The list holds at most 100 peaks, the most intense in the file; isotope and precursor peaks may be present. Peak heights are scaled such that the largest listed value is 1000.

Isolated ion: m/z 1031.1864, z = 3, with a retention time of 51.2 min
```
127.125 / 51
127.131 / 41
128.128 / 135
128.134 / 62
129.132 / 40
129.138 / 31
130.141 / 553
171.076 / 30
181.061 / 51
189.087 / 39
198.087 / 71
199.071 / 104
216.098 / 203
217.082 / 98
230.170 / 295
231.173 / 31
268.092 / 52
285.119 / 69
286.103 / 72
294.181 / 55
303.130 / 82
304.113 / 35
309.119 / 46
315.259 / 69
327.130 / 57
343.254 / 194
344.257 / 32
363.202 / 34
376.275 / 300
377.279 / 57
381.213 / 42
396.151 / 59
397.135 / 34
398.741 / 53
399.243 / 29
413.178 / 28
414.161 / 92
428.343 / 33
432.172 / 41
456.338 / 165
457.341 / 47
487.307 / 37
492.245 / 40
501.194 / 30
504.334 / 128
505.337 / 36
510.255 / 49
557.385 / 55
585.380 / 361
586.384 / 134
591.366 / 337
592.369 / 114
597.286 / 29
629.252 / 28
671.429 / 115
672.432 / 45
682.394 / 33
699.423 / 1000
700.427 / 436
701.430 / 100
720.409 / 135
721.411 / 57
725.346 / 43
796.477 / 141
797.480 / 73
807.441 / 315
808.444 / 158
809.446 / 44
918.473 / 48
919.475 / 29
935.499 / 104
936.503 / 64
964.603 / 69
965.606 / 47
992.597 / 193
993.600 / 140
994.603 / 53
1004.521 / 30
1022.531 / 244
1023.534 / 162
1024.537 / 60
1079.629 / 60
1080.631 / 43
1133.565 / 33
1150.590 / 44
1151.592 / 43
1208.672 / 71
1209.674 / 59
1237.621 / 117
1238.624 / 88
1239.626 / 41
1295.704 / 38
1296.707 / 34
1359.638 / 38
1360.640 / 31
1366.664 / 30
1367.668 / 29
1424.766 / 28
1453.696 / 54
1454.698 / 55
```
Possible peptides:
1) (tmt)-LLENPPVSESQSQSESQSQSESQK(tmt) (confidence 99%)
Modifications: a TMT 6/10/11-plex tag on the N-terminus and a TMT 6/10/11-plex tag on K24
Chemical formula: C122[13C]8H213N33[15N]2O51
Precursor error: +0.5 ppm
Protein's organism: Drosophila melanogaster
Precursor neutral mass: 3090.537 Da
Ions assigned:
| m/z | ion |
|---|---|
| 127.125 | reporter |
| 127.131 | reporter |
| 128.128 | reporter |
| 128.134 | reporter |
| 129.132 | reporter |
| 129.138 | reporter |
| 130.141 | reporter |
| 189.087 | int. SE-CO |
| 198.087 | int. SQ-H2O |
| 199.071 | int. SE-H2O |
| 216.098 | int. SQ |
| 217.082 | int. SE |
| 230.170 | whole tag |
| 231.173 | whole tag isotope |
| 285.119 | int. SQS-H2O |
| 286.103 | int. SES-H2O |
| 294.181 | int. PPV |
| 303.130 | int. SQS |
| 304.113 | int. SES |
| 315.259 | a1 |
| 343.254 | b1 |
| 344.257 | b1 isotope |
| 376.275 | y1 |
| 377.279 | y1 isotope |
| 381.213 | int. PPVS |
| 428.343 | a2 |
| 432.172 | int. SESQ |
| 456.338 | b2 |
| 457.341 | b2 isotope |
| 487.307 | y2-NH3 |
| 504.334 | y2 |
| 505.337 | y2 isotope |
| 510.255 | int. PPVSE |
| 557.385 | a3 |
| 585.380 | b3 |
| 586.384 | b3 isotope |
| 591.366 | y3 |
| 592.369 | y3 isotope |
| 597.286 | int. PPVSES |
| 671.429 | a4 |
| 672.432 | a4 isotope |
| 682.394 | b4-NH3 |
| 699.423 | b4 |
| 700.427 | b4 isotope |
| 701.430 | b4 2nd isotope |
| 720.409 | y4 |
| 721.411 | y4 isotope |
| 796.477 | b5 |
| 797.480 | b5 isotope |
| 807.441 | y5 |
| 808.444 | y5 isotope |
| 809.446 | y5 2nd isotope |
| 918.473 | y6-NH3 |
| 919.475 | y6-NH3 isotope |
| 935.499 | y6 |
| 936.503 | y6 isotope |
| 964.603 | a7 |
| 965.606 | a7 isotope |
| 992.597 | b7 |
| 993.600 | b7 isotope |
| 994.603 | b7 2nd isotope |
| 1004.521 | y7-H2O |
| 1022.531 | y7 |
| 1023.534 | y7 isotope |
| 1024.537 | y7 2nd isotope |
| 1079.629 | b8 |
| 1080.631 | b8 isotope |
| 1133.565 | y8-NH3 |
| 1150.590 | y8 |
| 1151.592 | y8 isotope |
| 1208.672 | b9 |
| 1209.674 | b9 isotope |
| 1237.621 | y9 |
| 1238.624 | y9 isotope |
| 1239.626 | y9 2nd isotope |
| 1295.704 | b10 |
| 1296.707 | b10 isotope |
| 1366.664 | y10 |
| 1367.668 | y10 isotope |
| 1453.696 | y11 |
| 1454.698 | y11 isotope |

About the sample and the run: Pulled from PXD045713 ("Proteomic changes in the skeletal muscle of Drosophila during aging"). This one is from Drosophila melanogaster. Sample details: run type: fraction series; strain: w1118; material: thorax (skeletal muscle), male; mixed conditions: age 1 week and 8 weeks; fraction: 11. Proteolytic enzyme: trypsin. Spectra were recorded on Orbitrap Fusion using HCD fragmentation.